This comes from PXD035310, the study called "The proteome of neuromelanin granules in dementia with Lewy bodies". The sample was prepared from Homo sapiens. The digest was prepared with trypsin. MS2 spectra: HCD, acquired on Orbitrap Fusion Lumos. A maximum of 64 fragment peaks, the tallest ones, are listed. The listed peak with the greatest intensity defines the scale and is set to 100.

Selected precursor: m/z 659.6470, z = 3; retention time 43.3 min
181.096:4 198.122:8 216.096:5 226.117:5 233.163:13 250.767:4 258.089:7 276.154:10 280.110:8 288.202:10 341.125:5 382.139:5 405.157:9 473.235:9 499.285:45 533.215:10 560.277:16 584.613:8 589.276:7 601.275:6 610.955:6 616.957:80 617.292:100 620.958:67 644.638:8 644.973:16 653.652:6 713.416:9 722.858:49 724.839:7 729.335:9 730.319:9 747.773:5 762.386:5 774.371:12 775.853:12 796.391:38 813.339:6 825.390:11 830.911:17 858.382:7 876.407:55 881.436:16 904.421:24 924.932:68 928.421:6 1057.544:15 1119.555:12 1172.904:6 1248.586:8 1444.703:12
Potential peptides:
  (cam)-APC(cam)FPVESKEEEQIEK, favoured
Measured neutral mass: 1975.919 Da
Peak assignments: y(2) +EK at 276.15; y(7) at 904.42; y(9) +SK at 1119.56; y(9)^2 at 560.28; y(10) +E at 1248.59; y(12) +PV at 1444.70; y(12)^2 at 722.86; y(13)^2 +F at 796.39; y(14)^2 +C(cam) at 876.41; y(15)^2 +P at 924.93; y(15)^3 at 616.96; b(2) +(cam)-AP at 226.12; b(4) +C(cam)F at 533.22; b(6) +PV at 729.34; b(7) +E at 858.38; y(4)-H2O at 499.29; a(2) at 198.12; int PC(cam) at 258.09; int PC(cam)F at 405.16; int FPVE at 473.24; int PC(cam)FPV at 601.28; int PC(cam)FPVE at 730.32; y(15)^3 M+1 at 617.29